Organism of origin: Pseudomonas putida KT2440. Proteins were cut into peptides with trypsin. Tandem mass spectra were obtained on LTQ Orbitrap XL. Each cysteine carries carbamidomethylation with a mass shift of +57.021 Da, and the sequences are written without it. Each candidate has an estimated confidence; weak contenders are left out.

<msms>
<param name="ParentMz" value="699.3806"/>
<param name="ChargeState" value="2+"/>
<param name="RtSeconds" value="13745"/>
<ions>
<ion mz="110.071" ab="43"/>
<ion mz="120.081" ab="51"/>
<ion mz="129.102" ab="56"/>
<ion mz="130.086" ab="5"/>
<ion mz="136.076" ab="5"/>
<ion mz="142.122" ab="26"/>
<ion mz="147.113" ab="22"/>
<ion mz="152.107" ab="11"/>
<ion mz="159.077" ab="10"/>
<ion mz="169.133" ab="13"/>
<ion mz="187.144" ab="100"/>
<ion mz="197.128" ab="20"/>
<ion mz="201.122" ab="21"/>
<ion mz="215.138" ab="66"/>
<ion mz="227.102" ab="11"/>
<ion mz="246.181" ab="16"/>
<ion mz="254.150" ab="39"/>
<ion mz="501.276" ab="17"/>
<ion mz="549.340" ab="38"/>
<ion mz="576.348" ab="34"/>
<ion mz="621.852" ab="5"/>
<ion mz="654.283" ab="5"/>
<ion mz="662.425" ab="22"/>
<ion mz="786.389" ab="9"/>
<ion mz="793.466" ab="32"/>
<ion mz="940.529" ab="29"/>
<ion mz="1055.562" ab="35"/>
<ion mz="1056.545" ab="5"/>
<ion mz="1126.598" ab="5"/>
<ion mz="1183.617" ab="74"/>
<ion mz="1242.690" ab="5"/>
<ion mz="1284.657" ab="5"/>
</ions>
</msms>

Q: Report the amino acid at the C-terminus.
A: That is lysine (K).

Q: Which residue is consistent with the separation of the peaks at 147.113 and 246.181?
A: A residue mass of 99.068, that of valine (V), matches the observed gap of 99.068.

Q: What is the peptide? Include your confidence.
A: LTGADFMLGFVVK
Probability correct: 99%

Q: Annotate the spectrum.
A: 147.113 y(1), 246.181 y(2), 549.340 y(5), 662.425 y(6), 793.466 y(7), 940.529 y(8), 1055.562 y(9), 1126.598 y(10), 1183.617 y(11), 1284.657 y(12), 215.138 b(2), 129.102 y(1)-18, 130.086 y(1)-17, 197.128 b(2)-18, 254.150 b(3)-18, 187.144 a(2), 159.077 int TG, 120.081 imm. F